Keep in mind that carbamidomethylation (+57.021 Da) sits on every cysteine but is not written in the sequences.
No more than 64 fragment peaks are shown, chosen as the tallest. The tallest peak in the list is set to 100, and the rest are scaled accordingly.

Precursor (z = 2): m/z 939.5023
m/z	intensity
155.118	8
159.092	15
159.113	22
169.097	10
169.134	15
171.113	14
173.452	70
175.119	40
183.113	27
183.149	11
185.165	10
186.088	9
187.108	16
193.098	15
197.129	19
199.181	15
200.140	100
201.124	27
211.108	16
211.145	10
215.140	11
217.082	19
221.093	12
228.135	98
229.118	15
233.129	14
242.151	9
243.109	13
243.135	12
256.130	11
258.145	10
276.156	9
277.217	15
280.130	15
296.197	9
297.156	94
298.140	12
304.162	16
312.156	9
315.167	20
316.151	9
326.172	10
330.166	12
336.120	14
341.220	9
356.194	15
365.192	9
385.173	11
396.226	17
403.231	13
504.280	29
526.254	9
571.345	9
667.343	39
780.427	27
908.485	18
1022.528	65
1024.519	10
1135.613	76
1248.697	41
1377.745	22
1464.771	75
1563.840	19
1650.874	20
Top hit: NLSVSEILNQIYTVER (prob. 99%)
Modifications: none
Precursor mass error: +0.3 ppm
Matched intensity: 74%
Protein: Probable dual-specificity RNA methyltransferase RlmN (rlmN, Q8RFZ9)
Observed mass: 1876.990 Da
Residues the ladder does not order: N1-L2
Explained peaks: 159.11 (internal SV-CO), 169.10 (internal SV-H2O), 175.12 (y1), 183.11 (internal LS-H2O), 187.11 (internal SV), 200.14 (a2), 201.12 (internal LS), 211.11 (b2-NH3), 215.14 (internal EI-CO), 217.08 (internal SE), 228.14 (b2), 229.12 (internal VE), 242.15 (internal QI), 243.11 (internal NQ), 243.14 (internal EI), 297.16 (b3-H2O), 298.14 (b3-NH3), 304.16 (y2), 312.16 (internal SEI-H2O), 315.17 (b3), 316.15 (internal VSE), 330.17 (internal SEI), 341.22 (internal ILN), 356.19 (internal LNQ), 396.23 (b4-H2O), 403.23 (y3), 504.28 (y4), 667.34 (y5), 780.43 (y6), 908.49 (y7), 1022.53 (y8), 1135.61 (y9), 1248.70 (y10), 1377.75 (y11), 1464.77 (y12), 1563.84 (y13), 1650.87 (y14)

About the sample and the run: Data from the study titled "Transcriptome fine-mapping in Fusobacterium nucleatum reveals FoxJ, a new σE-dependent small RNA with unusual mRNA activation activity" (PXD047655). Taxon: Fusobacterium nucleatum subsp. nucleatum ATCC 23726. Sample details: strain: ATCC 23726; material: cells; genome: NZ_CP028109.1. For digestion, trypsin was used. Acquisition details: instrument Orbitrap Fusion, fragmentation HCD.